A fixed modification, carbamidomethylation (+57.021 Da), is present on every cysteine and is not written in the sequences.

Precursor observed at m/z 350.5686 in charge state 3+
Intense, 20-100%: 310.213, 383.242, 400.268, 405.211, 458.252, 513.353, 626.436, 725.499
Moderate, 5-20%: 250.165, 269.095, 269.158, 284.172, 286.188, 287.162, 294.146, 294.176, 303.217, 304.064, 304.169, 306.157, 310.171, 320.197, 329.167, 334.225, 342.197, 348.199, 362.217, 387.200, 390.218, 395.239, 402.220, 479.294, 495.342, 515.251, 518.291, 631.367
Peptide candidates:
* INPVLLPKR (very high)
Mods: none; Elemental formula: C49H88N14O11; Precursor error: +7.9 ppm; Bonds covered: 5 of 8; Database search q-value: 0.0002; Observed mass: 1048.684 Da; Order taken from the database: I1-P3, K8-R9
Peaks accounted for: 286.19 (y2-NH3); 303.22 (y2); 310.21 (int PVL); 383.24 (y3-NH3); 400.27 (y3); 495.34 (y4-H2O); 513.35 (y4); 626.44 (y5); 725.50 (y6)

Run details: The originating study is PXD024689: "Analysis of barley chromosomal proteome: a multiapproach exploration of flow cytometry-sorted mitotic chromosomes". Material from Hordeum vulgare was analysed. The study characterises the proteome of barley mitotic metaphase chromosomes purified by flow cytometric sorting, testing several nuclease-assisted protein extraction and peptide fractionation protocols. Enrichment of chromosomal proteins was assessed against the original root-tip homogenate and the chromosome-depleted fraction. Proteins were digested with trypsin. Run on maXis.